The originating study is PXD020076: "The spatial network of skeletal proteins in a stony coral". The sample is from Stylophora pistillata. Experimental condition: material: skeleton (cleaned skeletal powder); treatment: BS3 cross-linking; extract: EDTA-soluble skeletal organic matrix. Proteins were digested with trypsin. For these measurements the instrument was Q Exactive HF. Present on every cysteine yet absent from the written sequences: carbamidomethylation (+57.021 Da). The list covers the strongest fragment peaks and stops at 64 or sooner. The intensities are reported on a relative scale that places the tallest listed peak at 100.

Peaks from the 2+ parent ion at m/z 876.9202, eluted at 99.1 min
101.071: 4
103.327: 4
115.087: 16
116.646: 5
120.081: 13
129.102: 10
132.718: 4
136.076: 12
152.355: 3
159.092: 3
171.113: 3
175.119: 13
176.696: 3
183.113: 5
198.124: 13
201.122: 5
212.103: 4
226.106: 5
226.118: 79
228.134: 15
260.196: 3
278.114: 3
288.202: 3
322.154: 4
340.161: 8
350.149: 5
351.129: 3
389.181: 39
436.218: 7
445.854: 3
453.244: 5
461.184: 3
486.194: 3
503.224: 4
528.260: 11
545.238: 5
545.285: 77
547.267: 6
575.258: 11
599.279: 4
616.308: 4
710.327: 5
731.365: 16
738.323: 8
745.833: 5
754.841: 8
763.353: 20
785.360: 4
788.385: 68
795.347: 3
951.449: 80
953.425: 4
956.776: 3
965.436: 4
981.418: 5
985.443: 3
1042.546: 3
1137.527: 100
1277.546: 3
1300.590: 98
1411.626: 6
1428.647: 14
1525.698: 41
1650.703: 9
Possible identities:
#1 INPQYWYGWPCLR: confident, 99%
Modified residues: only the fixed ones
Chemical formula: C84H113N21O19S
Backbone bonds with an ion: 10 of 12
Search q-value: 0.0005
From protein: Disintegrin and metalloproteinase domain-containing protein 9 (ADAM9, A0A2B4RAW4)
Protein positions: 473-485
Order not fixed by the main ion series: I1-N2, P10-C11
Explained peaks: 101.07 imm. Q; 136.08 imm. Y; 159.09 imm. W; 175.12 y1; 198.12 int. PQ-CO; 212.10 int. NP; 226.12 int. PQ; 228.13 b2; 288.20 y2; 322.15 int. YW-CO; 340.16 int. NPQ; 350.15 int. YW; 389.18 int. PQY; 436.22 b4-NH3; 453.24 b4; 503.22 int. NPQY; 528.26 y4-NH3; 545.29 y4; 575.26 int. PQYW; 599.28 b5-NH3; 616.31 b5; 731.37 y5; 738.32 int. PQYWY; 754.84 y11-NH3(2+); 763.35 y11(2+); 785.36 b6-NH3; 788.39 y6; 795.35 int. PQYWYG; 951.45 y7; 1137.53 y8; 1300.59 y9; 1411.63 y10-NH3; 1428.65 y10; 1525.70 y11